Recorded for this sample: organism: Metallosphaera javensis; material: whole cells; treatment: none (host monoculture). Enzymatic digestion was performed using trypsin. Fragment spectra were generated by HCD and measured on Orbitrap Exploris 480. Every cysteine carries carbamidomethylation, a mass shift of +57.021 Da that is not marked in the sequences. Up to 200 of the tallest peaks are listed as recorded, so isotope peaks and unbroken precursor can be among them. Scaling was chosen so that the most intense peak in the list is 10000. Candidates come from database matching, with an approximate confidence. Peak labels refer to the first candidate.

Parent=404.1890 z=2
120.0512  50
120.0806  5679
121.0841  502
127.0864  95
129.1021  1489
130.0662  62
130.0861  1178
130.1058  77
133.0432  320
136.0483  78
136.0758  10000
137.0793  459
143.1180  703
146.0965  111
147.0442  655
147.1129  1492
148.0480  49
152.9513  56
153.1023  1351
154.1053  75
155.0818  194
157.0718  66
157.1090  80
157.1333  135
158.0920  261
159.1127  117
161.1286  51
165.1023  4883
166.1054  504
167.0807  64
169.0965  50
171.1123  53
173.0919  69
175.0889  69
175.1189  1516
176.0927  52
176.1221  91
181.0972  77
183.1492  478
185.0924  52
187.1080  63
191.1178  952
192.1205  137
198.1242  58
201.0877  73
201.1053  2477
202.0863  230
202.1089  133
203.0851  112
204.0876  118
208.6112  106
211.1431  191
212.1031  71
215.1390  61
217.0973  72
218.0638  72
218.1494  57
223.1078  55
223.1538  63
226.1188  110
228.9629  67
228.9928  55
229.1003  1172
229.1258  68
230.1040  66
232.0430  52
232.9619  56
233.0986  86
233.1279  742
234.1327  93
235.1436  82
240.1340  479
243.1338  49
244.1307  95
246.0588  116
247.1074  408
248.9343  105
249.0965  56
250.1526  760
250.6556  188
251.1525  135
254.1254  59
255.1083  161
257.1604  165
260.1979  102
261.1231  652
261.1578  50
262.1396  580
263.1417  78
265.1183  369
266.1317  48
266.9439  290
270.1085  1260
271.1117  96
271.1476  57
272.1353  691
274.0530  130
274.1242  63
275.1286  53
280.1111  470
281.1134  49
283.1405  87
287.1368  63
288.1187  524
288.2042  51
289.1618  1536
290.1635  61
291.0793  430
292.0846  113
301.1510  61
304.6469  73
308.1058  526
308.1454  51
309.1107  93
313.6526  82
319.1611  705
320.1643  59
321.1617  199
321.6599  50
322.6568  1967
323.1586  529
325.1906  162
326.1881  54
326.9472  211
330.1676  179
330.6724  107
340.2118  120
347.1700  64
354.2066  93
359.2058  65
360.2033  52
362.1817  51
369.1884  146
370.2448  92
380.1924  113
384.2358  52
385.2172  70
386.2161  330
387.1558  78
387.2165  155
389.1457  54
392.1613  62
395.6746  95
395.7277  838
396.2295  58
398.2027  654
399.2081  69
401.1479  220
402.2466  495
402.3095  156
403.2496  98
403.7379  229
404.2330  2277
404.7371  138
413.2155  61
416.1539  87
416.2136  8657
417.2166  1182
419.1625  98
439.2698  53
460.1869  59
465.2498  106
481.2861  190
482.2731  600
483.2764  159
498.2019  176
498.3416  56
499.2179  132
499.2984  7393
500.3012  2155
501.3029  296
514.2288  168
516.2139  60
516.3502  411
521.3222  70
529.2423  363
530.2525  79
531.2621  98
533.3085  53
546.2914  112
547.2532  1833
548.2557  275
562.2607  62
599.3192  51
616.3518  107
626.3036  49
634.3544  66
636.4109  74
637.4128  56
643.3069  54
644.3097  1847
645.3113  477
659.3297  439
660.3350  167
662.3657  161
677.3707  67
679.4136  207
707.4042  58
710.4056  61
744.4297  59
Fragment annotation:
- 147.1129: y1
- 262.1396: y2
- 319.1611: y3
- 416.2136: y4
- 208.6112: y4²⁺
- 547.2532: y5
- 644.3097: y6
- 322.6568: y6²⁺
- 261.1231: b2
- 392.1613: b3
- 129.1021: y1-H2O
- 130.0861: y1-NH3
- 244.1307: y2-H2O
- 301.1510: y3-H2O
- 398.2027: y4-H2O
- 529.2423: y5-H2O
- 313.6526: y6-H2O²⁺
- 233.1279: a2
- 395.6746: precursor-NH3²⁺
- 127.0864: int(PG-CO)
- 155.0818: int(PG)
- 201.1053: int(PM-CO)
- 229.1003: int(PM)
- 270.1085: int(PGD)
- 401.1479: int(MPGD)
- 498.2019: int(PMPGD)
- 136.0758: immonium Y
- 130.1058: y1-H2O+i
- 137.0793: immonium Y+i
- 202.1089: int(PM-CO)+i
- 230.1040: int(PM)+i
- 234.1327: a2+i
- 263.1417: y2+i
- 271.1117: int(PGD)+i
- 320.1643: y3+i
- 323.1586: y6²⁺+i
- 399.2081: y4-H2O+i
- 417.2166: y4+i
- 548.2557: y5+i
- 645.3113: y6+i
Hits:
1. YPMPGDK (0.99)
Mods: none
Chemical formula: C36H54N8O11S
Intensity explained: 45%
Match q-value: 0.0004
Measured neutral mass: 806.363 Da